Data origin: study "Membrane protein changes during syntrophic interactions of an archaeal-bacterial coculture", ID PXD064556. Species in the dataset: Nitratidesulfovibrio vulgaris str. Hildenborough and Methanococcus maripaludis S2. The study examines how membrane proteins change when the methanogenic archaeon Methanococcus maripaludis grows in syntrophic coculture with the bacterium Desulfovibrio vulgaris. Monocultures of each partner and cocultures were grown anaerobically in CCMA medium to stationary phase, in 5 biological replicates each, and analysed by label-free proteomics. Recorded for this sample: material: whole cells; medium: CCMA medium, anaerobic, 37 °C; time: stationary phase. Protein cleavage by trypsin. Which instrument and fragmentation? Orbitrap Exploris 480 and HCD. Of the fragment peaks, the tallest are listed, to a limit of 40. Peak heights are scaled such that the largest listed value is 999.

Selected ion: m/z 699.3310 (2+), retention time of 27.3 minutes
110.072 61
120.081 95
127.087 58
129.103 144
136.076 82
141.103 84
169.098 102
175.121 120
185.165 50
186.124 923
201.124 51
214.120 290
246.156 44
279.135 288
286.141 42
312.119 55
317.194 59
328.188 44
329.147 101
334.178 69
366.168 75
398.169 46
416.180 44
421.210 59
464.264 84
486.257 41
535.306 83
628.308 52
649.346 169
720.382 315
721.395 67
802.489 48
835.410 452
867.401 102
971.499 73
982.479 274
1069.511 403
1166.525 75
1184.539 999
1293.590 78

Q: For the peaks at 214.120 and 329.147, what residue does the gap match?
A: Between the peaks lies a gap of 115.027, matching aspartate (D), for which the residue mass is 115.027.

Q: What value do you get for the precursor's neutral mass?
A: 1396.647 Da, where the mass equals 2 times (m/z − 1.00728).

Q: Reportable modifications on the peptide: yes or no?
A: No, nothing to report.

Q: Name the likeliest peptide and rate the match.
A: {"NVDSFDANAFAAR": "99%"}

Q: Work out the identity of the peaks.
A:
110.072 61 ?
120.081 95 immonium F
127.087 58 ?
129.103 144 ?
136.076 82 ?
141.103 84 ?
169.098 102 ?
175.121 120 y1+
185.165 50 ?
186.124 923 a2+
201.124 51 ?
214.120 290 b2+
246.156 44 y2+
279.135 288 ?
286.141 42 ?
312.119 55 b3-NH3+
317.194 59 y3+
328.188 44 ?
329.147 101 b3+
334.178 69 ?
366.168 75 ?
398.169 46 b4-H2O+
416.180 44 b4+
421.210 59 ?
464.264 84 y4+
486.257 41 ?
535.306 83 y5+
628.308 52 ?
649.346 169 y6+
720.382 315 y7+
721.395 67 ?
802.489 48 ?
835.410 452 y8+
867.401 102 ?
971.499 73 ?
982.479 274 y9+
1069.511 403 y10+
1166.525 75 y11-H2O+
1184.539 999 y11+
1293.590 78 ?

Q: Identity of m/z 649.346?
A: The signal at m/z 649.346 is annotated y6+: the last 6 residues (NAFAAR), charge 1+.

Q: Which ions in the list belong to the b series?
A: b2, b3 and b4.